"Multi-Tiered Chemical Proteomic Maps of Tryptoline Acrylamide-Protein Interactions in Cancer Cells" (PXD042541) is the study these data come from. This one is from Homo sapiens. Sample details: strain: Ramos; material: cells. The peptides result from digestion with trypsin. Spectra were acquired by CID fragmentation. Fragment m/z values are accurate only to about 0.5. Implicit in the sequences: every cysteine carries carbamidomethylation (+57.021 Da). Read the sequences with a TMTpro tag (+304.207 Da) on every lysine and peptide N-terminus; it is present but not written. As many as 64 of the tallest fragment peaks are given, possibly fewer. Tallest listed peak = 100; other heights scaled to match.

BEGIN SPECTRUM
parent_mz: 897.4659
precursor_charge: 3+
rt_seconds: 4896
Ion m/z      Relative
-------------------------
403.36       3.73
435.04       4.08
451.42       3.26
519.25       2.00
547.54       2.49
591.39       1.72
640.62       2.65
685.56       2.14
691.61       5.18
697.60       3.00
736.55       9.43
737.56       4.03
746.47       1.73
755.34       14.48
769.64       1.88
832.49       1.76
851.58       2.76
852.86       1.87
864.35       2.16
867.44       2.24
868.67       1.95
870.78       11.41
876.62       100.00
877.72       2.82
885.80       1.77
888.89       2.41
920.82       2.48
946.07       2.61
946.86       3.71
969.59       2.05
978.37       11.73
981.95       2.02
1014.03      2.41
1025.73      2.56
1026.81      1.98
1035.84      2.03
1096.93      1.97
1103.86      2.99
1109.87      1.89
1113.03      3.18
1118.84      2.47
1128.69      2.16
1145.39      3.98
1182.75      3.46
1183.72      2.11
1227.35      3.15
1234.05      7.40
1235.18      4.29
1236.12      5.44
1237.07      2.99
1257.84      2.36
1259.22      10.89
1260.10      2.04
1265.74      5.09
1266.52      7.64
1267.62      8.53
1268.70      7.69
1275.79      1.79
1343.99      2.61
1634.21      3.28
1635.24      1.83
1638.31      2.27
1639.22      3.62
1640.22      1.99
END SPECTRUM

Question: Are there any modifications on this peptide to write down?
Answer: Yes, it bears oxidation on M10.

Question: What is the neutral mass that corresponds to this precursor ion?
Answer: By the relation M = (m/z − 1.00728) × 3, M is 2689.376 Da.

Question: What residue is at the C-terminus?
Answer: Arginine, written R.

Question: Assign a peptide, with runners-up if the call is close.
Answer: MKPAGSVNDM[+15.9949]ALDAFDLDR
Probability: 0.99

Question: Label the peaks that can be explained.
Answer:
- y3 +LDR, 403.36
- y6 +AFD, 736.55
- y9 +ALD, 1035.84
- y10 +M[+15.9949], 1182.75
- b2++ +MK, 435.04
- b5++ +PAG, 547.54
- b9++, 755.34
- b11++ +M[+15.9949]A, 864.35
- b12++ +L, 920.82
- b13++ +D, 978.37
- y6 isotope, 737.56
- y10 isotope, 1183.72